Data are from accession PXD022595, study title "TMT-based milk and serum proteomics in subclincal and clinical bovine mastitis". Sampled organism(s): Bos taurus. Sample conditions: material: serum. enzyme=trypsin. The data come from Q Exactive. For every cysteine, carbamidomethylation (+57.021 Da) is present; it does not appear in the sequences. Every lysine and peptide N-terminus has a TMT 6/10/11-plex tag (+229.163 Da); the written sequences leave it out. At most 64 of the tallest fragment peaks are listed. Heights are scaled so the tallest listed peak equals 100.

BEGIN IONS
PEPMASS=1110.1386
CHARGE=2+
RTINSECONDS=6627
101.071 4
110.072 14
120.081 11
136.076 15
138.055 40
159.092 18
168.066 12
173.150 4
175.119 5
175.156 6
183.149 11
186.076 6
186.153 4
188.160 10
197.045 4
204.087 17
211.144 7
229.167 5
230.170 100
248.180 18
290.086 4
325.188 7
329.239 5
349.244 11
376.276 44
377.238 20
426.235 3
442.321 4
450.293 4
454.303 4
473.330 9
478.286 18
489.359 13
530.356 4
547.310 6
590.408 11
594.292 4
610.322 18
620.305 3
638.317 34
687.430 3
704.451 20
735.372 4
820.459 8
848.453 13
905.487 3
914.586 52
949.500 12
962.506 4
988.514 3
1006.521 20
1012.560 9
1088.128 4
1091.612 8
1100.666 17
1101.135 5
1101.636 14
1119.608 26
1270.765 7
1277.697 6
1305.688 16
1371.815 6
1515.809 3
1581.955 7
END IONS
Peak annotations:
  376.276 y1 +K
  489.359 y2 +L
  590.408 y3 +T
  704.451 y4 +N
  914.586 y6 +PI
  1100.666 y7 +W
  1270.765 y9 +GL
  1371.815 y10 +T
  1581.955 y12 +PL
  377.238 b1 +F
  478.286 b2 +T
  638.317 b3 +C
  735.372 b4 +P
  848.453 b5 +L
  949.500 b6 +T
  1006.521 b7 +G
  1119.608 b8 +L
  1305.688 b9 +W
  1515.809 b11 +PI
  687.430 y4-NH3
  620.305 b3-H2O
  988.514 b7-H2O
  349.244 a1
  450.293 a2
  610.322 a3
  820.459 a5
  1091.612 a8
  1277.697 a9
  1101.135 prec-H2O 2+
  183.149 int PL-CO
  211.144 int PL
  325.188 int PIN
  426.235 int PINT
  120.081 immonium F
  159.092 immonium W
  230.170 tag ion
Top hit: FTCPLTGLWPINTLK
Chance of being right: 0.99
Monoisotopic mass: 2218.2590 Da
Mass error: +1.7 ppm
Protein: Beta-2-glycoprotein 1 (APOH, P17690)
Protein's organism: Bos taurus
Neutral mass: 2218.263 Da